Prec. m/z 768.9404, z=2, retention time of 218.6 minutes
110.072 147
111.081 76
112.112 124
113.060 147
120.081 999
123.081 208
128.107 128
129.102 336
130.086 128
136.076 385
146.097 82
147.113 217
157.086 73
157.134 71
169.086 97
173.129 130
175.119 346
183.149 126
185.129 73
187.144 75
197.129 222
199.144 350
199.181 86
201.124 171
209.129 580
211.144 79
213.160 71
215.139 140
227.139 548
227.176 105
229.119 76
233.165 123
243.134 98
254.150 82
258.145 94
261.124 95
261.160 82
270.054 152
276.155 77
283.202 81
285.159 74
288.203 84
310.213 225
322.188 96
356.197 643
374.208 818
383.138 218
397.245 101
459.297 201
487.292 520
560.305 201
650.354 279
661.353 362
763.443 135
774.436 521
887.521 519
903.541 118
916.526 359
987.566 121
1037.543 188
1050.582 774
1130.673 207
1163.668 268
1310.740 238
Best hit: [+26.0157]-LSFLYLITGNLEK [very likely]
Modifications: an acetaldehyde adduct on the N-terminus
Mass error: +4.1 ppm
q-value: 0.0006
Observed mass: 1535.866 Da
Stretches of unproven order: L1-S2, G9-L11
Ion assignments: 112.11 -> a1, 120.08 -> immonium F, 129.10 -> y1-H2O, 130.09 -> y1-NH3, 136.08 -> immonium Y, 147.11 -> y1, 187.14 -> internal IT-CO, 197.13 -> internal IT-H2O, 199.14 -> a2, 199.18 -> internal LI-CO, 209.13 -> b2-H2O, 215.14 -> internal IT, 227.14 -> b2, 227.18 -> internal LI, 233.17 -> internal FL-CO, 243.13 -> internal LE, 258.15 -> y2-H2O, 261.16 -> internal FL, 276.16 -> y2, 356.20 -> b3-H2O, 374.21 -> b3, 459.30 -> a4, 487.29 -> b4, 560.31 -> y5, 650.35 -> b5, 661.35 -> y6, 763.44 -> b6, 774.44 -> y7, 887.52 -> y8, 1050.58 -> y9, 1163.67 -> y10, 1310.74 -> y11

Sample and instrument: Biological source: Drosophila melanogaster. Recorded for this sample: strain: S2R+; material: cells; genotype: control knockdown (lacZ dsRNA). The digestion used trypsin. Note that the data were acquired on Q Exactive Plus with HCD fragmentation.